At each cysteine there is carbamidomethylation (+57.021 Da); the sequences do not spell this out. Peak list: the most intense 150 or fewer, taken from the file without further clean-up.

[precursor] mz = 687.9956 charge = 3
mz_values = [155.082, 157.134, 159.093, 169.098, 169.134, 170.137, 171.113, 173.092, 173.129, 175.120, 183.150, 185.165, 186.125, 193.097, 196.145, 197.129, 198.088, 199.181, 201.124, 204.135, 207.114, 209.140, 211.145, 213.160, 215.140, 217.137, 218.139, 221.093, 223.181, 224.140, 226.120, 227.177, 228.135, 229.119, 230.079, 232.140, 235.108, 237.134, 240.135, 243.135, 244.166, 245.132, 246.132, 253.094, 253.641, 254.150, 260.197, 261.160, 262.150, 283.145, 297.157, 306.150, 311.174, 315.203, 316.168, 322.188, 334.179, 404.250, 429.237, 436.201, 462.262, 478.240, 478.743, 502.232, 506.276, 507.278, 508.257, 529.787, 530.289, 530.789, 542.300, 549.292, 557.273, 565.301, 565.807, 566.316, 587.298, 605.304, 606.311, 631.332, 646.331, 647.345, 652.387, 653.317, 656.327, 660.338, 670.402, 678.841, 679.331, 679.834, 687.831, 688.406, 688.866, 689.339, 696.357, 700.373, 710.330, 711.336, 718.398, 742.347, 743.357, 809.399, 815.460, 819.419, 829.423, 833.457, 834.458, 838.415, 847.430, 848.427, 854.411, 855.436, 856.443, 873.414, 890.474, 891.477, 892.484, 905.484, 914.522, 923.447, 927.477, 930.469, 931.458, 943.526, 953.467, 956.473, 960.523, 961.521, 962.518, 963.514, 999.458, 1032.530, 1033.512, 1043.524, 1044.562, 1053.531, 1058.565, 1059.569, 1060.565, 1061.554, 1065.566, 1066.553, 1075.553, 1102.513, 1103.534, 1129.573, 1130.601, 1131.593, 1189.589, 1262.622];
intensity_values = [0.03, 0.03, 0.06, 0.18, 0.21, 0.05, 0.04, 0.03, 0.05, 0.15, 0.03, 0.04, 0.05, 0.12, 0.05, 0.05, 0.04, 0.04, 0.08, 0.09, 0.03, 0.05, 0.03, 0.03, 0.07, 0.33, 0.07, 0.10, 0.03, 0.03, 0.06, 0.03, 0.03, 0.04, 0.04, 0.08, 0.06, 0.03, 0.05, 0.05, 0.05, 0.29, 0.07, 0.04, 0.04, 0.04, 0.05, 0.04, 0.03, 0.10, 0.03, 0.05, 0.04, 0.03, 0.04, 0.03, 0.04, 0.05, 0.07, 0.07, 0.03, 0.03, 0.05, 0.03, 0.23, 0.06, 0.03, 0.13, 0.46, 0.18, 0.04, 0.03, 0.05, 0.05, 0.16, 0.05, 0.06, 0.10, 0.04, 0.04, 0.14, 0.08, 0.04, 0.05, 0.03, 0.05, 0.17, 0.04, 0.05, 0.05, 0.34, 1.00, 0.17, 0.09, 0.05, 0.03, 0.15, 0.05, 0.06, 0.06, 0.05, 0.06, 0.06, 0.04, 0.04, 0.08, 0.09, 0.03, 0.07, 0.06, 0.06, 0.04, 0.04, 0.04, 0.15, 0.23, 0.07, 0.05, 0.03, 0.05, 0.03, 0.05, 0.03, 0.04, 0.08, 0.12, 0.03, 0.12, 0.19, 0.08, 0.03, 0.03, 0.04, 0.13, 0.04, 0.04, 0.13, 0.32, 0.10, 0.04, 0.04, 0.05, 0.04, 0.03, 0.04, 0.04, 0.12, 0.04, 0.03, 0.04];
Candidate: EAPHAVIELDNYGM[Oxidation]PFSR (confidence 90%)
Modified residues: oxidation on M14; Molecular formula: C91H136N24O29S; Calculated monoisotopic mass: 2060.9626 Da; Precursor error: +1.2 ppm; Cleavages seen: 12 of 17; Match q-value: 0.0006; Organism: Bombyx mori; Neutral mass: 2060.965 Da; Order not fixed by the main ion series: E1-A2, P3-V6, P15-F16
Explained peaks: {"173.09": "a2+", "175.12": "y1+", "245.13": "y4-NH3++", "253.64": "y4++", "262.15": "y2+", "506.28": "y4+", "507.28": "y4+ M+1", "587.30": "b6-H2O+", "605.30": "b6+", "606.31": "b6+ M+1", "646.33": "y6-CH4SO+", "653.32": "y5+", "700.37": "b7-H2O+", "710.33": "y6+", "711.34": "y6+ M+1", "718.40": "b7+", "809.40": "y7-CH4SO+", "829.42": "b8-H2O+", "847.43": "b8+", "848.43": "b8+ M+1", "923.45": "y8-CH4SO+", "931.46": "y16++", "960.52": "b9+", "1075.55": "b10+", "1189.59": "b11+"}
Likely also present: LMAPAGPNAFSLGK, 2+, precursor 687.37. Ions: y2+ 204.14, b3+ 316.17, y4+ 404.25, y8+ 833.46, y9+ 890.47, y10+ 961.52, y11+ 1058.57

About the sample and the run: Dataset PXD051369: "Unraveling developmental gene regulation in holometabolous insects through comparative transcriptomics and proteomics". The biological material was derived from Bombyx mori. Recorded for this sample: material: whole animal; time: pupa, day 3 post-pupation; stage: pupa. Digestion: trypsin. Peptides were fragmented with HCD and the spectra were recorded on Orbitrap Exploris 480.